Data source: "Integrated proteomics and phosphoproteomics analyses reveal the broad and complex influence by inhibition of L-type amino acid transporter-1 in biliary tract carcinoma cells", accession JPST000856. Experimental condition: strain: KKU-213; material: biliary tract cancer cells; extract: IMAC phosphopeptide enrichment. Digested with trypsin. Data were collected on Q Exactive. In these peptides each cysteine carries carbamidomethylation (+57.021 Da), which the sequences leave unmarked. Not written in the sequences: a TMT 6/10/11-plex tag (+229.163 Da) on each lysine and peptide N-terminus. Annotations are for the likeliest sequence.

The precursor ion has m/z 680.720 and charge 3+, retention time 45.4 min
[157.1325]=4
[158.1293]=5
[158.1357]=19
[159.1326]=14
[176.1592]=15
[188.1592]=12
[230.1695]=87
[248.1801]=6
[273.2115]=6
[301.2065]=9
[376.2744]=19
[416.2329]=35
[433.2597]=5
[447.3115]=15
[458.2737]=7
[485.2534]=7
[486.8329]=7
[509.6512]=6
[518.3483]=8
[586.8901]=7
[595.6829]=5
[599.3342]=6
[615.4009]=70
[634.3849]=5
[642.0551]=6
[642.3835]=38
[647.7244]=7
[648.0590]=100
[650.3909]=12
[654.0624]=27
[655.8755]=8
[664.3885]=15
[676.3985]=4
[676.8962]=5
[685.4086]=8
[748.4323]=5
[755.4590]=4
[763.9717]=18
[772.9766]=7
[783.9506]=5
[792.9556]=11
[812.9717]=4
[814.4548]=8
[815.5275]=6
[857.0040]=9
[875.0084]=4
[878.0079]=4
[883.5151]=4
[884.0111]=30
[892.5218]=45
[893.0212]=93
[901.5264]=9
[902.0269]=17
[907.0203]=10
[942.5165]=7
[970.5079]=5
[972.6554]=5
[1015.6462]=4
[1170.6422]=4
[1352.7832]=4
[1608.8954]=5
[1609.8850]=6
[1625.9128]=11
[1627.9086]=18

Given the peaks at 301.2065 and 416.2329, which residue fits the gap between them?
The two peaks differ by 115.0264; this matches aspartate (D), residue mass 115.0269.

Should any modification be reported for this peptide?
Affirmative: phosphorylation on S3.

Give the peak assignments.
648.0590	precursor-H3PO4^3
230.1695	cleaved tag
615.4009	y4
416.2329	b2
376.2744	y1
763.9717	y10-H3PO4^2
447.3115	y2
664.3885	b8-H3PO4^2
301.2065	b1
518.3483	y3
486.8329	y5^2
586.8901	y7^2
485.2534	b3-H3PO4
273.2115	a1
748.4323	b10-H3PO4^2
970.5079	b7-H3PO4
972.6554	y5
783.9506	b11-H3PO4^2

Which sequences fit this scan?
ADS(ph)RESLKPAAK [95%]

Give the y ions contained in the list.
y1, y2, y3, y4, y5 and y7.